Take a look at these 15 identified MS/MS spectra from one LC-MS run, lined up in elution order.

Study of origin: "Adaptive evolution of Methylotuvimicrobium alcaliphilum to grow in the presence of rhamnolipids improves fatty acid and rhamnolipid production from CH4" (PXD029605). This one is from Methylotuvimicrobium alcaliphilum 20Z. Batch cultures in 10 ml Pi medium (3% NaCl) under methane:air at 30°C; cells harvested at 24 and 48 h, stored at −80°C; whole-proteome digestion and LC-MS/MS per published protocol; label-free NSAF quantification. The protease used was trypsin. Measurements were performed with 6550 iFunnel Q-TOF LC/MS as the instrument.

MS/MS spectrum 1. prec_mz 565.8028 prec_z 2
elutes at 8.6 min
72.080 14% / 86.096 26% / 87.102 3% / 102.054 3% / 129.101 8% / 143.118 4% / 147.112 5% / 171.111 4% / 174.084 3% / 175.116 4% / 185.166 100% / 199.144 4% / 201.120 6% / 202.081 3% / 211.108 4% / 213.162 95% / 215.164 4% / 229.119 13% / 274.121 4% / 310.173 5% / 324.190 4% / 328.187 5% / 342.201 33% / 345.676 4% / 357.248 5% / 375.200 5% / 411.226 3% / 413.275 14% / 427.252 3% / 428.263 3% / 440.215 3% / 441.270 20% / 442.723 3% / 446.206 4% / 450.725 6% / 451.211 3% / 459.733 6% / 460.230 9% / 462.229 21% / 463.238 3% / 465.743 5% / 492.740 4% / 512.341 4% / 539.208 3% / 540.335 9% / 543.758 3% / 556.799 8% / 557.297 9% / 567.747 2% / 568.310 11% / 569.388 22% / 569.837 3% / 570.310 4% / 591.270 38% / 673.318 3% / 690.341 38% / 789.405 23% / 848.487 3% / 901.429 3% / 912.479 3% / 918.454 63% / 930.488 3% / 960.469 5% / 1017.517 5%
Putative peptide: LVEVVESNNK, 0.99
Chemical formula: C48H83N13O18
Share of listed intensity explained: 81%
Protein: Small ribosomal subunit protein uS17 (rpsQ, G4STK9)
Order not fixed by the main ion series: none
Fragment assignments: 72.080 V immonium | 86.096 L/I immonium | 102.054 E immonium | 129.101 y1-H2O | 147.112 y1 | 185.166 a2 | 199.144 int(VV) | 202.081 int(SN) | 211.108 int(VE-H2O) | 213.162 b2 | 229.119 int(VE) | 310.173 int(VEV-H2O) | 324.190 b3-H2O | 328.187 int(VEV) | 342.201 b3 | 345.676 y6^2 | 375.200 y3 | 413.275 a4 | 427.252 int(VEVV) | 441.270 b4 | 450.725 y8-H2O^2 | 451.211 y8-NH3^2 | 459.733 y8^2 | 462.229 y4 | 512.341 a5 | 540.335 b5 | 556.799 precursor-H2O^2 | 557.297 precursor-NH3^2 | 591.270 y5 | 673.318 y6-NH3 | 690.341 y6 | 789.405 y7 | 901.429 y8-NH3 | 918.454 y8 | 1017.517 y9

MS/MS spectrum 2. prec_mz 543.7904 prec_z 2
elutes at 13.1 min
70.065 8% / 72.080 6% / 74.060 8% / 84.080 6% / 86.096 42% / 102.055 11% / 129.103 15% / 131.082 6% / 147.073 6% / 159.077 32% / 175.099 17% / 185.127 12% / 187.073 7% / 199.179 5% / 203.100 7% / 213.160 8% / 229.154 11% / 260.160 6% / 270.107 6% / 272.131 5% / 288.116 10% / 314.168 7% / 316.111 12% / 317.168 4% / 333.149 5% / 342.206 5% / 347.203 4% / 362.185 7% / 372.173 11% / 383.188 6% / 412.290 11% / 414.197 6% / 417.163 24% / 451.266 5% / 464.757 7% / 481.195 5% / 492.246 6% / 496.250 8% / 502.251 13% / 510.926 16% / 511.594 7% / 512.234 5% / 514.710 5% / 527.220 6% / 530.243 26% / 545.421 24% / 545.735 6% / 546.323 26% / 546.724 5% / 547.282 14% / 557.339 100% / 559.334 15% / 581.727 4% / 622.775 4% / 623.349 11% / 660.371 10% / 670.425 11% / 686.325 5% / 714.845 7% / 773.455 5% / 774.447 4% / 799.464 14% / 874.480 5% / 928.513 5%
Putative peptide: TGEEIPITAR, 0.99
Chemical formula: C46H79N13O17
Share of listed intensity explained: 50%
Protein: Integration host factor subunit alpha (ihfA, G4T3A3)
Order not fixed by the main ion series: T1-G2, P6-I7, T8-R10
Fragment assignments: 70.065 P immonium | 74.060 a1 | 86.096 L/I immonium | 102.055 E immonium | 131.082 a2 | 159.077 b2 | 187.073 int(GE) | 270.107 b3-H2O | 288.116 b3 | 316.111 int(GEE) | 347.203 y3 | 372.173 int(EEI) | 417.163 b4 | 464.757 y8^2 | 502.251 a5 | 512.234 b5-H2O | 530.243 b5 | 557.339 y5 | 670.425 y6 | 799.464 y7 | 928.513 y8

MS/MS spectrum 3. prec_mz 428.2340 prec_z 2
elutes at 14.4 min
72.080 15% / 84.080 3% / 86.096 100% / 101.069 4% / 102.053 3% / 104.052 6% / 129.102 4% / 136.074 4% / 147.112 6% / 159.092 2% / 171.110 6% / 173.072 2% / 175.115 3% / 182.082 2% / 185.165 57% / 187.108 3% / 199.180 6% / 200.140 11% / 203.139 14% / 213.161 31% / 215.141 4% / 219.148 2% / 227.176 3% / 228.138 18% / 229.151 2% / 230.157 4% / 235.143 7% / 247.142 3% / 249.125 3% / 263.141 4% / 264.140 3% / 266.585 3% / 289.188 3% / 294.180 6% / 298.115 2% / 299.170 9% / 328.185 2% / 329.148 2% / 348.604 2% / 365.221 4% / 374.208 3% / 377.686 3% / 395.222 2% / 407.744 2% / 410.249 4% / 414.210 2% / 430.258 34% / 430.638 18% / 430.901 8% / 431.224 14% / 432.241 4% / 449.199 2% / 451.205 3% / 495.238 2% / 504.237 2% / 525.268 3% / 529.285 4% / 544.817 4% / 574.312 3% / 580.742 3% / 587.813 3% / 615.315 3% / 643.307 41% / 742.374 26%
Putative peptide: IVDYAFK, 0.99
Chemical formula: C42H62N8O11
Share of listed intensity explained: 54%
Protein: Isocitrate dehydrogenase, NAD-dependent (icd, G4T2G3)
Order not fixed by the main ion series: none
Fragment assignments: 72.080 V immonium | 84.080 K-NH3 immonium | 86.096 L/I immonium | 129.102 y1-H2O | 136.074 Y immonium | 147.112 y1 | 185.165 a2 | 213.161 b2 | 294.180 y2 | 328.185 b3 | 365.221 y3 | 449.199 int(VDYA) | 643.307 y5 | 742.374 y6

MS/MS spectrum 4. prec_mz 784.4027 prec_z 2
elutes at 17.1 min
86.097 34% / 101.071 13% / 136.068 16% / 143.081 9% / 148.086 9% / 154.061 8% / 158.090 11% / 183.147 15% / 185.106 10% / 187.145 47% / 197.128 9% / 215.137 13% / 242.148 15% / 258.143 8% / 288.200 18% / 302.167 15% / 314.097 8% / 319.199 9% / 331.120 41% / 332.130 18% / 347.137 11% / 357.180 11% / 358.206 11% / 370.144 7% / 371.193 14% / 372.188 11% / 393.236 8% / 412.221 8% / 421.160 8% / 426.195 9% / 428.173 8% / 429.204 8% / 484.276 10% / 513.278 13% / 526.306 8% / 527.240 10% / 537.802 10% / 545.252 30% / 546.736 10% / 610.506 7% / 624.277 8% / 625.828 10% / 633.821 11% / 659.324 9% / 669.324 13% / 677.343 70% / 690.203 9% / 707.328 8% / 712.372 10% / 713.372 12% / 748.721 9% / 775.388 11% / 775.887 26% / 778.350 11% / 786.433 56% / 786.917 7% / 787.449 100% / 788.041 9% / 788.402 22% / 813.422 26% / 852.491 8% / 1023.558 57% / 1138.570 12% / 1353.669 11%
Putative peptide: TLSQDPLTGETHLR, 0.99
Chemical formula: C66H110N20O24
Share of listed intensity explained: 47%
Protein: Large ribosomal subunit protein bL32 (rpmF, G4T3J5)
Order not fixed by the main ion series: T1-L2, P6-L7, G9-E10, T11-H12, L13-R14
Fragment assignments: 86.097 L/I immonium | 101.071 Q immonium | 158.090 y1-NH3 | 187.145 a2 | 197.128 b2-H2O | 215.137 b2 | 288.200 y2 | 302.167 b3 | 331.120 int(SQD) | 412.221 b4-H2O | 428.173 int(SQDP) | 526.306 y4 | 527.240 b5-H2O | 545.252 b5 | 633.821 y11^2 | 677.343 y12^2 | 712.372 y6 | 775.388 precursor-H2O^2 | 775.887 precursor-NH3^2 | 813.422 y7 | 1023.558 y9 | 1138.570 y10 | 1353.669 y12

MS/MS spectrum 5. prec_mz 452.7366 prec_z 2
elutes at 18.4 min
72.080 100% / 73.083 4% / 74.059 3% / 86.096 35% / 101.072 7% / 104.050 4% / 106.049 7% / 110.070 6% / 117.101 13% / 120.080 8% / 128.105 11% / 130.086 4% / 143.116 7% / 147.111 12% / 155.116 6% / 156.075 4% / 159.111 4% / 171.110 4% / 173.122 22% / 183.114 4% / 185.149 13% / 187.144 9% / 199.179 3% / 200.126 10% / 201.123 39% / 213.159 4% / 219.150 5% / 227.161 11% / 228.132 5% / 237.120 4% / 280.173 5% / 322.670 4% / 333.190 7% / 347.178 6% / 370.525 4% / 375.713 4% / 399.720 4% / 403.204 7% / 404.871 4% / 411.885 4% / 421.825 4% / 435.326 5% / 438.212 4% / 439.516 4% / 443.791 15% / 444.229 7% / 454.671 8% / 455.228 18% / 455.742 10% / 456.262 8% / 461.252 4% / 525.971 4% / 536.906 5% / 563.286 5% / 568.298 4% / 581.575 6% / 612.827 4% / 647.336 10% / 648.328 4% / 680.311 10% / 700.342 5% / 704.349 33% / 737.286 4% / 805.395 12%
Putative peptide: VTGWQWK, 0.99
Chemical formula: C44H61N11O10
Share of listed intensity explained: 41%
Protein: Cytochrome c oxidase subunit 2 (ctaC, G4SUT7)
Order not fixed by the main ion series: none
Fragment assignments: 72.080 V immonium | 73.083 V immonium 13C | 74.059 T immonium | 130.086 y1-NH3 | 147.111 y1 | 183.114 b2-H2O | 201.123 b2 | 333.190 y2 | 403.204 y6^2 | 444.229 b4 | 461.252 y3 | 647.336 y4 | 704.349 y5 | 805.395 y6

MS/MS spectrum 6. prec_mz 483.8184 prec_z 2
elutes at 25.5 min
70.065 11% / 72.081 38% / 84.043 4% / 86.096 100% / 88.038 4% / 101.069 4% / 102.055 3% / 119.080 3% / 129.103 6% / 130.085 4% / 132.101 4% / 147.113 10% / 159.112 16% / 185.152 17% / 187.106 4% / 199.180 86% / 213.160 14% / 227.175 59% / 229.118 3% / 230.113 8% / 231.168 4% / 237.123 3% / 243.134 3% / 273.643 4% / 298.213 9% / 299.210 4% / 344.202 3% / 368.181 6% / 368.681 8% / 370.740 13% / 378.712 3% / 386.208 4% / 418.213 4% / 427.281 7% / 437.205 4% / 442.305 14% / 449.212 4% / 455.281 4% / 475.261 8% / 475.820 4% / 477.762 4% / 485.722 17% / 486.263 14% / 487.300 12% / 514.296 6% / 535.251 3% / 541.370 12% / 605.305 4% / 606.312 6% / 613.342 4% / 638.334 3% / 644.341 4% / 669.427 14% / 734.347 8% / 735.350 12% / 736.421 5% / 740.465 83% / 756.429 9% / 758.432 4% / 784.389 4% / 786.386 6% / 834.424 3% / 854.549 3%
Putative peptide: LLAQVPVVK, 0.99
Chemical formula: C46H83N11O11
Share of listed intensity explained: 63%
Protein: Glutamate synthase (NADPH) (glt, G4T1W0)
Order not fixed by the main ion series: P6-V8
Fragment assignments: 70.065 P immonium | 72.081 V immonium | 84.043 Q-NH3 immonium | 86.096 L/I immonium | 129.103 y1-H2O | 130.085 y1-NH3 | 147.113 y1 | 199.180 a2 | 227.175 b2 | 298.213 b3 | 370.740 y7^2 | 427.281 y8^2 | 442.305 y4 | 541.370 y5 | 669.427 y6 | 740.465 y7

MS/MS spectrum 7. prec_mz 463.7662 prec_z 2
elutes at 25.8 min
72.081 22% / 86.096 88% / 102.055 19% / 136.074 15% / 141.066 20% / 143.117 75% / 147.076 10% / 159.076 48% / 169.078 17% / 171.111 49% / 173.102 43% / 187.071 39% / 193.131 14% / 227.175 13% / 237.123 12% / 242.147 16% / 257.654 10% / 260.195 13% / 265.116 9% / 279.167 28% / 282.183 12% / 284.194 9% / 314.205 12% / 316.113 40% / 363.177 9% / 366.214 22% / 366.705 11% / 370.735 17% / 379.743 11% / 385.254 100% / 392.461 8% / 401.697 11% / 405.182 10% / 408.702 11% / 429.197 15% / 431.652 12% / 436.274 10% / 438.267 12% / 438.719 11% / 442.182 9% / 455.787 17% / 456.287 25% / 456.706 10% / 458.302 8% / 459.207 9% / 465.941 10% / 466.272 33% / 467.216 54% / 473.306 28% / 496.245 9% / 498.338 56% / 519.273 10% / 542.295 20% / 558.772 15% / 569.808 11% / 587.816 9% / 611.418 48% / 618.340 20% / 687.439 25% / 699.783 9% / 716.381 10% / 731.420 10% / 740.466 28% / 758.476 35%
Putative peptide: GEELLPLR, 0.98
Chemical formula: C41H71N11O13
Share of listed intensity explained: 35%
Protein: Phenazine biosynthesis protein PhzF family (MEALZ_1277, G4SVJ4)
Order not fixed by the main ion series: G1-E2, P6-R8
Fragment assignments: 86.096 L/I immonium | 102.055 E immonium | 159.076 a2 | 187.071 b2 | 316.113 b3 | 370.735 y6^2 | 385.254 y3 | 429.197 b4 | 498.338 y4 | 611.418 y5 | 740.466 y6

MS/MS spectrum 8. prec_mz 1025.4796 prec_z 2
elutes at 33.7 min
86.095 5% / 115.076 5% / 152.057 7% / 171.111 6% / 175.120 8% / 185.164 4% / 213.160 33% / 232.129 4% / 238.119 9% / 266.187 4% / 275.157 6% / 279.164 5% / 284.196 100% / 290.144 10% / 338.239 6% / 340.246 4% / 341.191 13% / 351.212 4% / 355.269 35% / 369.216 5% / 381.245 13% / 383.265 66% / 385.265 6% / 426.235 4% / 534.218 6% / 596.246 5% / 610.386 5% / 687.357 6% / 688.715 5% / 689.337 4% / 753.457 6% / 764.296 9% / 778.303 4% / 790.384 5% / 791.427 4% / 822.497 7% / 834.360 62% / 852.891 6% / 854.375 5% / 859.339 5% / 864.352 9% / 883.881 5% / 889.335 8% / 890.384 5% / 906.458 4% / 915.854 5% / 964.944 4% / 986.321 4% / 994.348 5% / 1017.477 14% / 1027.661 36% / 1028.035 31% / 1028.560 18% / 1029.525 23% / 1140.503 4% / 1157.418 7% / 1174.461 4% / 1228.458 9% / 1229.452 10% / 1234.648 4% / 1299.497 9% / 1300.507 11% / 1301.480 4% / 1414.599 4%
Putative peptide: LVAVPGTIAAYDDTEEDDR, 0.99
Chemical formula: C87H136N22O35
Share of listed intensity explained: 55%
Protein: Uncharacterized protein (MEALZ_2222, G4STF2)
Order not fixed by the main ion series: L1-V2, P5-I8, T14-E15, E16-D17
Fragment assignments: 86.095 L/I immonium | 171.111 int(VA) | 175.120 y1 | 185.164 a2 | 213.160 b2 | 266.187 b3-H2O | 284.196 b3 | 290.144 y2 | 355.269 a4 | 383.265 b4 | 534.218 y4 | 764.296 y6 | 822.497 b9 | 834.360 y15^2 | 883.881 y16^2 | 994.348 y8 | 1157.418 y9 | 1228.458 y10 | 1229.452 y10 13C | 1299.497 y11 | 1300.507 y11 13C

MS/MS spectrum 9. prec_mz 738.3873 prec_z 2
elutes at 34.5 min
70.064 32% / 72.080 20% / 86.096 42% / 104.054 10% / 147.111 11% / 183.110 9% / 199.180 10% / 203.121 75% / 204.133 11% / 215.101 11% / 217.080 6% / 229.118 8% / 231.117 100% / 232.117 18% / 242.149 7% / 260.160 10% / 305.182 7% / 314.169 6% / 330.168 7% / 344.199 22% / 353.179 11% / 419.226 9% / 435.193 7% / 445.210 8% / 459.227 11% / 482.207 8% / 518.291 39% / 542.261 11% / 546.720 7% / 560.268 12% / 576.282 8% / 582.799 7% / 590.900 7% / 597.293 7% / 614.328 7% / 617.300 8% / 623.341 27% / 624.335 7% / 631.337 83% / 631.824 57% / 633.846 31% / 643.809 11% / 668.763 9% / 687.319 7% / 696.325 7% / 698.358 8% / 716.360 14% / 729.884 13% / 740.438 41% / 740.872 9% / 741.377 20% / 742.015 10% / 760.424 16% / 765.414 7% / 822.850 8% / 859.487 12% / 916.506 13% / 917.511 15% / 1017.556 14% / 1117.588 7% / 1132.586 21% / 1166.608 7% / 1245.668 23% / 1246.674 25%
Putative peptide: MVIDTGVELVNTGK, 0.99
Chemical formula: C63H110N16O22S
Share of listed intensity explained: 54%
Protein: Uncharacterized protein (MEALZ_1478, G4SXX2)
Order not fixed by the main ion series: M1-V2, E8-L9
Fragment assignments: 72.080 V immonium | 86.096 L/I immonium | 104.054 M immonium | 147.111 y1 | 203.121 a2 | 204.133 y2 | 217.080 int(DT) | 229.118 int(ID) | 231.117 b2 | 305.182 y3 | 330.168 int(IDT) | 344.199 b3 | 419.226 y4 | 459.227 b4 | 518.291 y5 | 542.261 b5-H2O | 560.268 b5 | 614.328 y12-H2O^2 | 617.300 b6 | 623.341 y12^2 | 698.358 b7-H2O | 716.360 b7 | 729.884 precursor-NH3^2 | 760.424 y7 | 859.487 y8 | 916.506 y9 | 1017.556 y10 | 1132.586 y11 | 1245.668 y12 | 1246.674 y12 13C

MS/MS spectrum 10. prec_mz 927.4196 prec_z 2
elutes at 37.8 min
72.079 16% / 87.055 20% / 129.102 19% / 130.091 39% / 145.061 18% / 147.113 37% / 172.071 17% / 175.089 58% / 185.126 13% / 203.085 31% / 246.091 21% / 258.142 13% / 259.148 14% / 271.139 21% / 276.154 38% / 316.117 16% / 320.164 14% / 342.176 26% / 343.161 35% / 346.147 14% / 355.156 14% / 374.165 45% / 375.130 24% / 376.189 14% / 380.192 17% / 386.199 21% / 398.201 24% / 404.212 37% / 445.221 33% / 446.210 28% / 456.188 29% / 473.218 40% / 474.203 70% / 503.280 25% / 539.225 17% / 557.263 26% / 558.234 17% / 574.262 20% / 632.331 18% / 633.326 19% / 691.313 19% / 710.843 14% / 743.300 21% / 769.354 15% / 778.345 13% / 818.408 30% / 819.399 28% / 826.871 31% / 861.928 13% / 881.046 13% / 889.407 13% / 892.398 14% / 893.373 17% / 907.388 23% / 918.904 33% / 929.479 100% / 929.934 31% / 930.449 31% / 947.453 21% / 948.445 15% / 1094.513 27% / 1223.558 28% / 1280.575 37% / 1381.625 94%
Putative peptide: AMNGVTGEFEWEVQEK, 0.99
Chemical formula: C81H120N20O28S
Share of listed intensity explained: 51%
Protein: Methanol dehydrogenase, large subunit (mxaF, G4SV13)
Order not fixed by the main ion series: A1-M2, G4-V5
Fragment assignments: 72.079 V immonium | 87.055 N immonium | 129.102 y1-H2O | 147.113 y1 | 172.071 int(NG) | 175.089 a2 | 203.085 b2 | 246.091 int(MN) | 258.142 y2-H2O | 271.139 int(NGV) | 276.154 y2 | 386.199 y3-H2O | 404.212 y3 | 445.221 a5 | 456.188 b5-NH3 | 473.218 b5 | 503.280 y4 | 574.262 b6 | 632.331 y5 | 691.313 y11^2 | 743.300 b8-NH3 | 769.354 y13^2 | 818.408 y6 | 907.388 b9 | 918.904 precursor-NH3^2 | 947.453 y7 | 1094.513 y8 | 1223.558 y9 | 1280.575 y10 | 1381.625 y11

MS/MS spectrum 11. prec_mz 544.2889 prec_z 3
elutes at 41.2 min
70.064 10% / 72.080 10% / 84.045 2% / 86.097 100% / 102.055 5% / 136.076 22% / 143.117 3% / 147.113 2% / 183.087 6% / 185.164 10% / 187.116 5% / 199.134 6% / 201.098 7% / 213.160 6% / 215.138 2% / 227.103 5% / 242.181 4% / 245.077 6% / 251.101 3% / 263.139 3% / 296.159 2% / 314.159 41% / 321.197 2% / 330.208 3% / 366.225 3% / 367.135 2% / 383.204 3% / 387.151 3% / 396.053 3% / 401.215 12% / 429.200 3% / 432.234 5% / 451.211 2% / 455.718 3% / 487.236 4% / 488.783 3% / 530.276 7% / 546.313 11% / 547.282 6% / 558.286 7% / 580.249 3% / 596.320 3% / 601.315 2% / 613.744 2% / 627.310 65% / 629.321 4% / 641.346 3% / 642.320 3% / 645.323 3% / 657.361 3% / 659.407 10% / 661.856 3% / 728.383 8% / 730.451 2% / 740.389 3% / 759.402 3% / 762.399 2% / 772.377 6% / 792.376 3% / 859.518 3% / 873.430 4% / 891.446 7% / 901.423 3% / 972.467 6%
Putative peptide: KGSLDGVDEALQSALK, 0.90
Chemical formula: C69H119N19O26
Share of listed intensity explained: 36%
Protein: Uncharacterized protein (MEALZ_4035, G4T1E2)
Order not fixed by the main ion series: K1-G6, L11-L15
Fragment assignments: 72.080 V immonium | 84.045 E-H2O immonium | 86.097 L/I immonium | 102.055 E immonium | 147.113 y1 | 321.197 y6-H2O^2 | 330.208 y6^2 | 387.151 int(DGVD) | 429.200 int(DEAL) | 451.211 b9^2 | 558.286 b6 | 642.320 b13-NH3^2 | 657.361 b7 | 659.407 y6 | 730.451 y7 | 772.377 b8 | 873.430 a9 | 901.423 b9 | 972.467 b10

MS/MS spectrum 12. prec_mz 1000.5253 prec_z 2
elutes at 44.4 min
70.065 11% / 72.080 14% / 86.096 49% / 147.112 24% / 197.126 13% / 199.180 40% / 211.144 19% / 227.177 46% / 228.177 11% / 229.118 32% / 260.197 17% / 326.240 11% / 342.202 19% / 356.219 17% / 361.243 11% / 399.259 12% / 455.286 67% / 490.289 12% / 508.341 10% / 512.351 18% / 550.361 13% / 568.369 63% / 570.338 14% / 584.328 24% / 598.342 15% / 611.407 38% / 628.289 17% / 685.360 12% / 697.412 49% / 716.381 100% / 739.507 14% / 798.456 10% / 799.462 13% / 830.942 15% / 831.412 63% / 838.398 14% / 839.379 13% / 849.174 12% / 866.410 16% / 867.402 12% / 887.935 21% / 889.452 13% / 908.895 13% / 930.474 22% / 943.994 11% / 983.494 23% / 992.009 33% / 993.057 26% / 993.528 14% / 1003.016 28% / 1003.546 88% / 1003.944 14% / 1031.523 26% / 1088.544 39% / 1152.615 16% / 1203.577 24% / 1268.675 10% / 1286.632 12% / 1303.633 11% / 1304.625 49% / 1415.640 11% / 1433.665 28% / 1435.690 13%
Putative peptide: LIVELETNGTVDPEETIK, 0.99
Chemical formula: C87H146N20O33
Share of listed intensity explained: 53%
Protein: DNA-directed RNA polymerase subunit alpha (rpoA, G4STJ4)
Order not fixed by the main ion series: P13-E14
Fragment assignments: 70.065 P immonium | 72.080 V immonium | 86.096 L/I immonium | 147.112 y1 | 199.180 a2 | 227.177 b2 | 229.118 int(VE) | 260.197 y2 | 326.240 b3 | 342.202 int(IVE) | 361.243 y3 | 455.286 b4 | 490.289 y4 | 550.361 b5-H2O | 568.369 b5 | 697.412 b6 | 716.381 y6 | 798.456 b7 | 831.412 y7 | 930.474 y8 | 992.009 precursor-NH3^2 | 1031.523 y9 | 1088.544 y10 | 1152.615 b11-NH3 | 1303.633 y12 | 1415.640 y13-NH3

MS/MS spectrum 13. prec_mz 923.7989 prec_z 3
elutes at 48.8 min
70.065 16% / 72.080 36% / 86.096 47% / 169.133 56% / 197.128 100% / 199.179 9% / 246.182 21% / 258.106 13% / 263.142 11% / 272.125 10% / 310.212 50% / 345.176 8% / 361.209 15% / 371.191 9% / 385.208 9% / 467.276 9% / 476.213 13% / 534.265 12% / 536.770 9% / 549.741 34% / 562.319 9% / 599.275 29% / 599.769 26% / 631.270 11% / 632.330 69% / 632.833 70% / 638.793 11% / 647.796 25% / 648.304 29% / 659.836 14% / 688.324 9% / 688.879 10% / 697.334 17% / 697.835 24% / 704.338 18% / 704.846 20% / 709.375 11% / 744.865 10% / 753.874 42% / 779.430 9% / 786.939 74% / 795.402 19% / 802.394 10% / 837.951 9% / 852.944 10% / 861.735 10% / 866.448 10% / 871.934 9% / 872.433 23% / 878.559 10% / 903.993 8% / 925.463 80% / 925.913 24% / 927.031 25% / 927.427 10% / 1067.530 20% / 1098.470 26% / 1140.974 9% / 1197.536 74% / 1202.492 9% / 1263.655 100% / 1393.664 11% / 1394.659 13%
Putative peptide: TITHSGQDEEVPVLPVSNYAASIDVK, 0.90
Chemical formula: C121H193N31O43
Share of listed intensity explained: 65%
Protein: MxaD protein (MEALZ_1491, G4SYJ3)
Order not fixed by the main ion series: T1-E10, S17-N18, Y19-I23, V25-K26
Fragment assignments: 70.065 P immonium | 72.080 V immonium | 86.096 L/I immonium | 197.128 b2-H2O | 246.182 y2 | 310.212 int(PVL) | 361.209 y3 | 476.213 b9-H2O^2 | 534.265 y10^2 | 549.741 b10^2 | 599.275 b11^2 | 632.330 y12^2 | 632.833 y12^2 13C | 638.793 b12-H2O^2 | 647.796 b12^2 | 688.324 b13-H2O^2 | 688.879 y13^2 | 697.334 b13^2 | 697.835 b13^2 13C | 744.865 b14-H2O^2 | 753.874 b14^2 | 786.939 y15^2 | 802.394 b15^2 | 866.448 y8 | 1067.530 y10 | 1098.470 b10 | 1197.536 b11 | 1263.655 y12 | 1393.664 b13 | 1394.659 b13 13C

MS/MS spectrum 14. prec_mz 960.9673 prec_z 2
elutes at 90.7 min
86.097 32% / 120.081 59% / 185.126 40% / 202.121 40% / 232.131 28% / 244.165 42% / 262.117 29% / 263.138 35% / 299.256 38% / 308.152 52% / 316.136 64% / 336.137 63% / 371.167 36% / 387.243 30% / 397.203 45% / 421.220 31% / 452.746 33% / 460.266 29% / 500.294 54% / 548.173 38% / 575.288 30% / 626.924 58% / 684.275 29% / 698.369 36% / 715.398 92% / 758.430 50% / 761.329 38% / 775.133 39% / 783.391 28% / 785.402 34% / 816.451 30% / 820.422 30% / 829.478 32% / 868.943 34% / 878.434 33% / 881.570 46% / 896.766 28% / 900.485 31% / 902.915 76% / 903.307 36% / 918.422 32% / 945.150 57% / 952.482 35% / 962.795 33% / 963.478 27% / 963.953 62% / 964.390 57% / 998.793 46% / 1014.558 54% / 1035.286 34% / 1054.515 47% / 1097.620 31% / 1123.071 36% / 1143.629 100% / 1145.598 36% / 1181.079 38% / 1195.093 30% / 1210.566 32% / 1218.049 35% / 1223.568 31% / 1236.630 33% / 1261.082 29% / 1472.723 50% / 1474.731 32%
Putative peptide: MGFIDDVEWILEQTPK, 0.90
Chemical formula: C88H133N19O27S
Share of listed intensity explained: 16%
Protein: ATP-dependent RNA helicase DeaD (deaD, G4T2G8)
Order not fixed by the main ion series: M1-F3, D5-E8, W9-I10, L11-T14, P15-K16
Fragment assignments: 86.097 L/I immonium | 120.081 F immonium | 244.165 y2 | 336.137 b3 | 698.369 y6-NH3 | 715.398 y6 | 1014.558 y8 | 1472.723 y12

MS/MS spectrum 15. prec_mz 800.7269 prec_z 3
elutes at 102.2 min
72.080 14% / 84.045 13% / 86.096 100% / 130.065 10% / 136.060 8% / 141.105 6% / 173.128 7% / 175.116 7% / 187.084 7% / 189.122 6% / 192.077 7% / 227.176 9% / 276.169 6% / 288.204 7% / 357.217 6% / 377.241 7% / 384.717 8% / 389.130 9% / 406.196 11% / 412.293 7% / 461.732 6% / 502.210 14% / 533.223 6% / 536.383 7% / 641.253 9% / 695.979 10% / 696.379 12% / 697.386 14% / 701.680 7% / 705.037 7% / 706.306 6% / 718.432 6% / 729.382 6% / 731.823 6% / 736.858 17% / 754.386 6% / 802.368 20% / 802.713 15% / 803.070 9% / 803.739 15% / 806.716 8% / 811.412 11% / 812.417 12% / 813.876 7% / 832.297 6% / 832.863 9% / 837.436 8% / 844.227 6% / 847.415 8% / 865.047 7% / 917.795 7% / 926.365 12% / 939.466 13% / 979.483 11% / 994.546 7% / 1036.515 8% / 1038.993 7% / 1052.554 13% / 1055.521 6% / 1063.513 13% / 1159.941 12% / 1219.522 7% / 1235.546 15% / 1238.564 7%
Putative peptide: SGEDIYGDGVLEILQDGFGFLR, 0.90
Chemical formula: C108H162N26O36
Share of listed intensity explained: 36%
Protein: Transcription termination factor Rho (rho, G4T0L4)
Order not fixed by the main ion series: S1-D4, Y6-E12, G17-F20
Fragment assignments: 72.080 V immonium | 84.045 E-H2O immonium | 86.096 L/I immonium | 175.116 y1 | 288.204 y2 | 389.130 b4 | 461.732 y8-NH3^2 | 502.210 b5 | 696.379 y6 | 811.412 y7 | 939.466 y8 | 1052.554 y9 | 1055.521 y19-NH3^2 | 1235.546 b12